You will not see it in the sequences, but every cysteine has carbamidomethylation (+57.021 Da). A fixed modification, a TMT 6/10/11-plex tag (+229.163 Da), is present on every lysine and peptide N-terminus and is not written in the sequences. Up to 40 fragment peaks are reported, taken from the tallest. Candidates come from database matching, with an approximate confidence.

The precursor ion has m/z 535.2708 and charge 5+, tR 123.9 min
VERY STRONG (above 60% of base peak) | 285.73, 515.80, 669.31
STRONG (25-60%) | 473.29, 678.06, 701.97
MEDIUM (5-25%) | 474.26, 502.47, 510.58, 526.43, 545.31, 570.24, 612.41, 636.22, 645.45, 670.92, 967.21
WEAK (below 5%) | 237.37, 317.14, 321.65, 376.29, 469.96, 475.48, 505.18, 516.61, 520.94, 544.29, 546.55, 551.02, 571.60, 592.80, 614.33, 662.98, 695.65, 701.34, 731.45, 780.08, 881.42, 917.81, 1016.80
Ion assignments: 376.29: y1; 473.29: y2; 285.73: y3 2+; 701.97: y11 2+; 645.45: y15 3+; 678.06: y16 3+; 545.31: b3; 917.81: b15-H3PO4 2+; 570.24: y3 or b8 2+; 515.80: precursor-H3PO4 5+
Call: IMAPPERDMS[Phospho]PPEGDVAPPK
Estimated confidence: 0.99
Alternatives: n/a
Modified residues: phosphorylation on S10; Intensity explained: 59%; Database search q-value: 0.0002; Protein: Capping protein inhibiting regulator of actin like (Cracdl, E9Q3M9); Observed mass: 2671.318 Da; Order not fixed by the main ion series: I1-A3, E6-M9, S10-A17

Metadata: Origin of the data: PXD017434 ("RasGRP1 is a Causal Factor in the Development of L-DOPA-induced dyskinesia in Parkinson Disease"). Source species: Mus musculus. Proteolysis: trypsin. The instrument in this experiment was Orbitrap Fusion; ions were fragmented by CID. Fragment masses are of low resolution, good to about 0.5 m/z.